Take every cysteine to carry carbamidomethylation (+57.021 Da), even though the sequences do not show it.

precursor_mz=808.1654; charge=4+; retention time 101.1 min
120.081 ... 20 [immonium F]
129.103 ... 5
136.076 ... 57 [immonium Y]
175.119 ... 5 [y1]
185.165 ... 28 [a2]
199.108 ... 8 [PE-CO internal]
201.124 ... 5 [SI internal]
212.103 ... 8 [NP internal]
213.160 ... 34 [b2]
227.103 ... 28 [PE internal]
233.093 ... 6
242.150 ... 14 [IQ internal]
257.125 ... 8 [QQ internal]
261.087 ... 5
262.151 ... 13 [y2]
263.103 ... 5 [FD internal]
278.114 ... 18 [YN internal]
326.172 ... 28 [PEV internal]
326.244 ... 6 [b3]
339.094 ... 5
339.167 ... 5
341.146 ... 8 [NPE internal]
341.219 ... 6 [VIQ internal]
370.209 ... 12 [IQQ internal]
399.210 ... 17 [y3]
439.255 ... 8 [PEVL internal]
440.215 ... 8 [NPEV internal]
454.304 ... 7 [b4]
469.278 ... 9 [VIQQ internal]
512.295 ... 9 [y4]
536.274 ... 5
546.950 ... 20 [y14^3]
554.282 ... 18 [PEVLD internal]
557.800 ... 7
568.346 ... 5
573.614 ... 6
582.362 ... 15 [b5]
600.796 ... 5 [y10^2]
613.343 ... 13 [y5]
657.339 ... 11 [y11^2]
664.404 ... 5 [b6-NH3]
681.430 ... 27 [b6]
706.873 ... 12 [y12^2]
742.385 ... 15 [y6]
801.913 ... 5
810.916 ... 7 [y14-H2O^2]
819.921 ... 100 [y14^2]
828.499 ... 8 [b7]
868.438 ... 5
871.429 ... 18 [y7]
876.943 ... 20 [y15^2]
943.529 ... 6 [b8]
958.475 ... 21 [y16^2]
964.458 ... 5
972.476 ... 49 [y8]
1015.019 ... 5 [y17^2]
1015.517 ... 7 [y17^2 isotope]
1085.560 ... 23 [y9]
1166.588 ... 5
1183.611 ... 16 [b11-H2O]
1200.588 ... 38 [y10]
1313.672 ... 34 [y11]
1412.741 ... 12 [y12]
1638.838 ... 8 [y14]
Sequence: LVIQQVFDNGSIYNPEVLDITEETLHSR, probability 99%
Modifications: none
Calculated monoisotopic mass: 3228.6303 Da
Precursor mass error: +0.7 ppm
Explained intensity: 93%
Bond coverage: 23 of 27
Source protein: Large ribosomal subunit protein uL10 (RPLP0, P05388)
Residues: 187-214
Protein's organism: Homo sapiens
Neutral mass: 3228.632 Da
Order taken from the database: L1-V2, N9-S11, P15-E16

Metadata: Source organism: Homo sapiens. Experimental condition: material: kidney tissue; method: LC-MS/MS, Q Exactive HF. Precursor fragmentation: HCD.